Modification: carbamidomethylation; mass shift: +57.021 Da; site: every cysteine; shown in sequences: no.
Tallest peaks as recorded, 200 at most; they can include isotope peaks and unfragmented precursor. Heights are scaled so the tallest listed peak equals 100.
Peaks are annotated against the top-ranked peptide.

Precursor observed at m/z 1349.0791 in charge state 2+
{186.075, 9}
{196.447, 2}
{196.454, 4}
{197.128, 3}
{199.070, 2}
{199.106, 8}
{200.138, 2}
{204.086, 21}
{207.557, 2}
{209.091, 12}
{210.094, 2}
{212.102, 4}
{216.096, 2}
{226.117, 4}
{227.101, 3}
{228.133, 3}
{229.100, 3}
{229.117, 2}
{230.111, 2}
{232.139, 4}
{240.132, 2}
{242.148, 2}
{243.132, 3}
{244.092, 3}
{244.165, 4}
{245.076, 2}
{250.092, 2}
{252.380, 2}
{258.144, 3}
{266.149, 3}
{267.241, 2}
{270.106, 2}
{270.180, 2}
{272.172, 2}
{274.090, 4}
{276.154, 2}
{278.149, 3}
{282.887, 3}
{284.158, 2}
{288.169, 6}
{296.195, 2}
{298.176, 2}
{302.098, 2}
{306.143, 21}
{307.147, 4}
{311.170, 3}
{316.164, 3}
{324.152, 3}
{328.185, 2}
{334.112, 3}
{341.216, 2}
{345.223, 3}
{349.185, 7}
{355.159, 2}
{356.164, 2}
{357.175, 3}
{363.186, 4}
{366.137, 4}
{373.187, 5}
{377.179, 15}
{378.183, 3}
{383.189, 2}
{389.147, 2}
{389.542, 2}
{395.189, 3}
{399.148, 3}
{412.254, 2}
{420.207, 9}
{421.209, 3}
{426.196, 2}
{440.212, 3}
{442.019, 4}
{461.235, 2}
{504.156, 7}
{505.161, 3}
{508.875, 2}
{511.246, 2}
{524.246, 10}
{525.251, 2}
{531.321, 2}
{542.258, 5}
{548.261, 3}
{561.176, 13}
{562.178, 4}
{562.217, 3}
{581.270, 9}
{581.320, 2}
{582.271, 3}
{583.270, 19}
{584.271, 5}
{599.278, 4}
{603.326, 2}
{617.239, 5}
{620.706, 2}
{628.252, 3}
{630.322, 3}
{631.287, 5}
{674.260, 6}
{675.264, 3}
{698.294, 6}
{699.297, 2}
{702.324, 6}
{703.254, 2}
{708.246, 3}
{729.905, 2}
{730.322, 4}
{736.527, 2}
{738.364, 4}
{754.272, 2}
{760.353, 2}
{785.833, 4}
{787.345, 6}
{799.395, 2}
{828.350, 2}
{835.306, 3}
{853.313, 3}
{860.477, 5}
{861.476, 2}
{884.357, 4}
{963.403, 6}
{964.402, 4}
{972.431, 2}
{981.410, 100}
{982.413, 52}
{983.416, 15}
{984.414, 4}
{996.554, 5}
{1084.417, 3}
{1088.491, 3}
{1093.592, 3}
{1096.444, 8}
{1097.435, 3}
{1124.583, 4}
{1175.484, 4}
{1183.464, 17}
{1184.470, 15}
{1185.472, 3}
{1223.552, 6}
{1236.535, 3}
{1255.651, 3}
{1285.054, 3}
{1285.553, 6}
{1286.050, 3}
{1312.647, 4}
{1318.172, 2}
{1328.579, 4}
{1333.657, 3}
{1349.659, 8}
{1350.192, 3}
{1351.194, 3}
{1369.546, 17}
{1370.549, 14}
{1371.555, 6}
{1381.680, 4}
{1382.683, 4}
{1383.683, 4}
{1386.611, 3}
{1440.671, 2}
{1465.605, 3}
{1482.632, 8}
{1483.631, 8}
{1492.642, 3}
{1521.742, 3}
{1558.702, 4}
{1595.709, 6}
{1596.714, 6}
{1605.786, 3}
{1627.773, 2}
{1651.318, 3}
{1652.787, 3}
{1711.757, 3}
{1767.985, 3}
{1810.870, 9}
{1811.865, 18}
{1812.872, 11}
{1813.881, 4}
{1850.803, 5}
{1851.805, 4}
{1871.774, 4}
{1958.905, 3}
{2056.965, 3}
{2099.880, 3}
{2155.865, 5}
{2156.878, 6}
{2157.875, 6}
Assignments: 276.154 y2 +EK, 363.186 y3 +S, 420.207 y4 +G, 583.270 y5 +Y, 698.294 y6 +D, 884.357 y8 +GE, 981.410 y9 +P, 1096.444 y10 +D, 1183.464 y11 +S, 1369.546 y12 +W, 1482.632 y13 +L, 1595.709 y14 +L, 2155.865 y19, 227.101 b2 +EP, 324.152 b3 +P, 395.189 b4 +A, 542.258 b5 +F, 599.278 b6 +G, 1328.579 b12, 258.144 y2-H2O, 963.403 y9-H2O, 1465.605 y13-NH3, 209.091 b2-H2O, 306.143 b3-H2O, 377.179 b4-H2O, 524.246 b5-H2O, 581.270 b6-H2O, 1084.417 b10-H2O, 199.106 a2, 229.100 PM internal, 229.117 DL internal, 245.076 ED internal, 266.149 PPA internal, 270.106 DPG internal, 302.098 GED internal, 316.164 PAF internal, 373.187 PAFG internal, 389.147 CDL internal, 399.148 DPGE internal, 504.156 PMCD internal, 617.239 PMCDL internal, 730.322 PMCDLL internal, 210.094 b2-H2O isotope, 307.147 b3-H2O isotope, 378.183 b4-H2O isotope, 421.209 y4 isotope, 505.161 PMCD internal isotope, 525.251 b5-H2O isotope, 582.271 b6-H2O isotope, 584.271 y5 isotope, 699.297 y6 isotope, 964.402 y9-H2O isotope, 982.413 y9 isotope, 983.416 y9 2nd isotope, 984.414 y9 3rd isotope, 1184.470 y11 isotope, 1185.472 y11 2nd isotope, 1370.549 y12 isotope, 1371.555 y12 2nd isotope, 1483.631 y13 isotope, 1596.714 y14 isotope, 2156.878 y19 isotope, 2157.875 y19 2nd isotope
Assignment: EPPAFGPMCDLLWSDPGEDYGSEK, 99%
Modified residues: only the fixed ones | Chemical formula: C119H169N27O41S2 | Error: +1.0 ppm | Share of listed intensity explained: 54% | Cleavages seen: 17 of 23 | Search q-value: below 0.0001 | Measured neutral mass: 2696.144 Da | Order not shown by the fragments: E1-P2, P7-D10, G17-E18, E23-K24

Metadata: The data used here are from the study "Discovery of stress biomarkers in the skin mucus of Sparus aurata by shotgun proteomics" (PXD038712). organism=Sparus aurata. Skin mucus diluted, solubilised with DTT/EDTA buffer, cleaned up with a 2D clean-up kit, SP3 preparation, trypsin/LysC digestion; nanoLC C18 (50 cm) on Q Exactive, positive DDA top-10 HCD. Conditions of this sample: material: skin mucus; treatment: hypoxia. enzyme=trypsin. The spectra were recorded on Q Exactive.